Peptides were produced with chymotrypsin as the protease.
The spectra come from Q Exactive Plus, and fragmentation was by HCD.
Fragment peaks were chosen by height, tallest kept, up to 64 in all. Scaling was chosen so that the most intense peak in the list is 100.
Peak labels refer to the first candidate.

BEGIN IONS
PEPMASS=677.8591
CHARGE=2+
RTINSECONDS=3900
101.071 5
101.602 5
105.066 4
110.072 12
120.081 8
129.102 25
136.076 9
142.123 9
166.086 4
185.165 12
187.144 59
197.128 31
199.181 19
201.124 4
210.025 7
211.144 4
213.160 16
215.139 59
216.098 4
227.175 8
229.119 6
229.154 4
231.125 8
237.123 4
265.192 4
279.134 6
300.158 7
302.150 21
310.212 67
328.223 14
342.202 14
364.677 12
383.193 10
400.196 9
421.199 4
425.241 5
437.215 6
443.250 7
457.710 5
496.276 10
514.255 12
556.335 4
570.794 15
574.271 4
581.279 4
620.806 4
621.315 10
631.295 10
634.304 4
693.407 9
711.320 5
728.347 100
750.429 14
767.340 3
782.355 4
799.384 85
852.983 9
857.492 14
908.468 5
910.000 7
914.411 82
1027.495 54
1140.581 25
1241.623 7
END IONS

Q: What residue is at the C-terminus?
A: It is phenylalanine (F).

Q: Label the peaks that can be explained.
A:
- 166.086: y1 +F
- 437.215: y3 +RD
- 574.271: y4 +H
- 631.295: y5 +G
- 728.347: y6 +P
- 364.677: y6(2+)
- 799.384: y7 +A
- 400.196: y7(2+)
- 914.411: y8 +D
- 457.710: y8(2+)
- 1027.495: y9 +I
- 514.255: y9(2+)
- 1140.581: y10 +I
- 570.794: y10(2+)
- 1241.623: y11 +T
- 621.315: y11(2+)
- 215.139: b2 +IT
- 328.223: b3 +I
- 556.335: b5 +ID
- 711.320: y6-NH3
- 782.355: y7-NH3
- 197.128: b2-H2O
- 310.212: b3-H2O
- 187.144: a2
- 199.181: internal II-CO
- 201.124: internal ID-CO
- 227.175: internal II
- 229.119: internal ID
- 300.158: internal IDA
- 342.202: internal IID
- 443.250: internal TIID
- 110.072: immonium H
- 120.081: immonium F

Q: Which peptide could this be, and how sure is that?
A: ITIIDAPGHRDF (almost certain, 99%)